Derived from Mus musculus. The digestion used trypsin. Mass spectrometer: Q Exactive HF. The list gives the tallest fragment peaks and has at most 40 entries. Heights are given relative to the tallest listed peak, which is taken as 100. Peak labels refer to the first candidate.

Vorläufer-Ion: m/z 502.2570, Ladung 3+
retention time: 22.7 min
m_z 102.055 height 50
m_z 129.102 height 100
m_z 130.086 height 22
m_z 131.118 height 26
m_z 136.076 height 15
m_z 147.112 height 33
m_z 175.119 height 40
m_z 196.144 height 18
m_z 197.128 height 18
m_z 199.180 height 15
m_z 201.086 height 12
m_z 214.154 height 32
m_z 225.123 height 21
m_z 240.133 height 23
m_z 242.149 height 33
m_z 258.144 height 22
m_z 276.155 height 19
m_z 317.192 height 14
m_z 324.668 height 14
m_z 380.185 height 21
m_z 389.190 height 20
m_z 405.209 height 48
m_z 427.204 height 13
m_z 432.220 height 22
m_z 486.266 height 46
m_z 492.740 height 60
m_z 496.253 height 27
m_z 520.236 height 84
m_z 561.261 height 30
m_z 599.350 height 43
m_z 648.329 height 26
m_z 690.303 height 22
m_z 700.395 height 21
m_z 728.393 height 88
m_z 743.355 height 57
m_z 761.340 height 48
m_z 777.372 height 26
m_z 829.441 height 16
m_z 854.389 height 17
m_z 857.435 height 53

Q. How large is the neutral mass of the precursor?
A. 1503.749 Da = 3 × (m/z − 1.00728).

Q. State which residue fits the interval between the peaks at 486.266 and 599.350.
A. Gap 113.084: leucine or isoleucine (L/I), residue mass 113.084.

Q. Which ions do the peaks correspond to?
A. 175.119 = y1, 405.209 = y3, 520.236 = y4, 648.329 = y5, 324.668 = y5^2, 777.372 = y6, 389.190 = y6^2, 486.266 = b4, 599.350 = b5, 728.393 = b6, 857.435 = b7, 380.185 = y6-H2O^2, 700.395 = a6, 829.441 = a7, 496.253 = parent-H2O^3, 240.133 = int. EK-H2O, 258.144 = int. EK, 102.055 = Imm-E

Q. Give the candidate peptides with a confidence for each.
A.
- LRSELEEKDTER [99%]
Apparently also in the isolation window: QLAEEDAAR (2+, m/z 501.74): 242.149 = b2, 317.192 = y3, 432.220 = y4, 561.261 = y5, 690.303 = y6, 761.340 = y7